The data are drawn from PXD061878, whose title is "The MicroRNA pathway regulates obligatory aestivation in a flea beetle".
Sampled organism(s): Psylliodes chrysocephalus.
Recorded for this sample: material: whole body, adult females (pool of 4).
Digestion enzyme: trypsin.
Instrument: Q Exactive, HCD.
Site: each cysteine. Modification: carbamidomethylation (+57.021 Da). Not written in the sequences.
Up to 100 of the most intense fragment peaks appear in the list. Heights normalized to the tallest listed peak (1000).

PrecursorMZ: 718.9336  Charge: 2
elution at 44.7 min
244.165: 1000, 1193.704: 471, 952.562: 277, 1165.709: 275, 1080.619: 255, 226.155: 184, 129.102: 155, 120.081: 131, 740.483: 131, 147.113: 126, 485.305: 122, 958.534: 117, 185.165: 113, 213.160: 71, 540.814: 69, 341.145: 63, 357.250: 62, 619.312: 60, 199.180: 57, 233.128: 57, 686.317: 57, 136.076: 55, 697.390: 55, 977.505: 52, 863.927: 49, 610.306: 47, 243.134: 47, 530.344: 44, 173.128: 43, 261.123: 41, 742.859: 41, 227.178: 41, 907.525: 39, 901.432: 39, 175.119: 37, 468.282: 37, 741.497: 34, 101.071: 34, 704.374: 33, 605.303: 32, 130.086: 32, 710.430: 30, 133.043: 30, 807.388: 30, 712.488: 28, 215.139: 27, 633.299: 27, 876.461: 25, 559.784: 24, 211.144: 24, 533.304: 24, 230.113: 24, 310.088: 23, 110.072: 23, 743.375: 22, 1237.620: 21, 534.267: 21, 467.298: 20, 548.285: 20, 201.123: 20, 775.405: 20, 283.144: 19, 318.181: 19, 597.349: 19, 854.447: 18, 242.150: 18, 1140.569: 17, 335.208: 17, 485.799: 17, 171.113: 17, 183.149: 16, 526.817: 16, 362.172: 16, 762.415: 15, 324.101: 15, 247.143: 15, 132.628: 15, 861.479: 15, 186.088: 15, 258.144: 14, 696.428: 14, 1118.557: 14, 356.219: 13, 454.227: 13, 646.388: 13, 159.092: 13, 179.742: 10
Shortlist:
- ILFRPIPDQLPK: confident, 99%
Modifications: none; Elemental formula: C69H113N17O16; Calculated monoisotopic mass: 1435.8551 Da; Cleavages seen: 7 of 11; Organism: Psylliodes chrysocephalus
Marked peaks:
imm. Q: 101.07
imm. F: 120.08
y1-H2O: 129.10
y1-NH3: 130.09
y1: 147.11
int. PI-CO: 183.15
a2: 199.18
int. PI: 211.14
y2-H2O: 226.16
b2: 227.18
int. QL: 242.15
y2: 244.17
int. PDQ: 341.15
y3: 357.25
int. IPDQ: 454.23
y4-H2O: 467.30
y4-NH3: 468.28
y4: 485.31
b4: 530.34
b9(2+): 540.81
y6: 697.39
a6: 712.49
b6: 740.48
y8: 907.53
b8: 952.56
b9: 1080.62
a10: 1165.71
b10: 1193.70